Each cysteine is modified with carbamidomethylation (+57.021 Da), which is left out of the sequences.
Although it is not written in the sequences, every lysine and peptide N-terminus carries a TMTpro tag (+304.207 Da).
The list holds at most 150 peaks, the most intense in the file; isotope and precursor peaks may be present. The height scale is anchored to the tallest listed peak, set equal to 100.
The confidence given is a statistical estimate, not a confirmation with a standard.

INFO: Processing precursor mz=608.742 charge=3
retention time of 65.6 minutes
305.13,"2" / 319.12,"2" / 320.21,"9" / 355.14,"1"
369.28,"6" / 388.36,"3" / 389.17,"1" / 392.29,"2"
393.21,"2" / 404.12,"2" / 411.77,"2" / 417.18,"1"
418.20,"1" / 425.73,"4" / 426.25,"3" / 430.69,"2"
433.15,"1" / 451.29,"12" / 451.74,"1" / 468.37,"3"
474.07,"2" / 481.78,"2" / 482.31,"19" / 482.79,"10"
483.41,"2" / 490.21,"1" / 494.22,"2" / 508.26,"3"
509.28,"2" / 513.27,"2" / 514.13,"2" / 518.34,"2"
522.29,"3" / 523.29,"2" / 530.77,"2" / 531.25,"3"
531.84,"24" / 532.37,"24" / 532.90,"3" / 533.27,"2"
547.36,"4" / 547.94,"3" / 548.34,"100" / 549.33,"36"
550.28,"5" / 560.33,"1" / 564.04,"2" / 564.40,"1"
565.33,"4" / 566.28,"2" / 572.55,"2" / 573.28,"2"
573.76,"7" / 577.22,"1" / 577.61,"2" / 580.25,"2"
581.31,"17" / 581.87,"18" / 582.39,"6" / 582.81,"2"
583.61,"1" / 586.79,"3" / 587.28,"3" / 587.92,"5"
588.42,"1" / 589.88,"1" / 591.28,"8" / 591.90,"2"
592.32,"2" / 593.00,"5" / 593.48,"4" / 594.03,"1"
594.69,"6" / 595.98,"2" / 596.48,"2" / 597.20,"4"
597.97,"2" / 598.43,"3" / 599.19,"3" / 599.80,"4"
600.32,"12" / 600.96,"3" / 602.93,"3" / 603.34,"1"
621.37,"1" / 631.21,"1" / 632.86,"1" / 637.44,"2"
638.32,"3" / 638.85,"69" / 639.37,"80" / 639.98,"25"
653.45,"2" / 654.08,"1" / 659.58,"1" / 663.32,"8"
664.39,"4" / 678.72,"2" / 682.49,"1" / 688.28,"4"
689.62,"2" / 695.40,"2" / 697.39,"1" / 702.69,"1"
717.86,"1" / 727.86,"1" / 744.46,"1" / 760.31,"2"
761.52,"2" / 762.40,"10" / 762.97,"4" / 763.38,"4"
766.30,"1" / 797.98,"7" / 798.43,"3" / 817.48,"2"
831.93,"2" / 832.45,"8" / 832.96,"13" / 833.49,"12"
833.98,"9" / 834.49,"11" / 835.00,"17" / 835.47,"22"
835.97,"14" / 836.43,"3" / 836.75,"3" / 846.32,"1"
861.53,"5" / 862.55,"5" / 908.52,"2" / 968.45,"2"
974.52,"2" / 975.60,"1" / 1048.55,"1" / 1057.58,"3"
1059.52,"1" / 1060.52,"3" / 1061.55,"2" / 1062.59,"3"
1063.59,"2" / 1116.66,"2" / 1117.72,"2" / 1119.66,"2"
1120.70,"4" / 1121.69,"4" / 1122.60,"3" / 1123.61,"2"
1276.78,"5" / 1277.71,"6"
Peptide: KLLVVDPK, firm, 99%
Modified residues: only the fixed ones; Theoretical neutral mass: 1823.2066 Da; Matched intensity: 39%; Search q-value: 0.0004; Protein match: Serine/threonine-protein kinase Chk2 (CHEK2, O96017); Species: Homo sapiens; Residues whose order the peaks leave open: K1-L2
Fragment assignments: 451.29 (y1), 482.31 (b3 2+), 531.84 (b4 2+), 548.34 (y2), 549.33 (y2 iso1), 581.87 (b5 2+), 639.37 (b6 2+), 663.32 (y3), 664.39 (y3 iso1), 762.40 (y4), 832.45 (b2-H2O), 833.49 (b2-NH3), 861.53 (y5), 974.52 (y6), 975.60 (y6 iso1), 1062.59 (b4), 1063.59 (b4 iso1), 1276.78 (b6)

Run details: Sample organism: Homo sapiens. Recorded for this sample: strain: Ramos; material: cells; extract: streptavidin enrichment of probe-labelled proteins (protein-directed ABPP); method: TMT multiplex, MS3, Orbitrap; multiplexed conditions: DMSO or competitors FWG-1A, FWG-1B, FWG-2A, FWG-2B (50 µM, 3 h) followed by alkyne probes FWG-3A, FWG-3B, FWG-4A, FWG-4B (10 µM, 1 h); fraction: 10. Protein cleavage by trypsin. The data were collected using CID fragmentation. Fragments were measured at unit resolution, so match them within 0.5 m/z.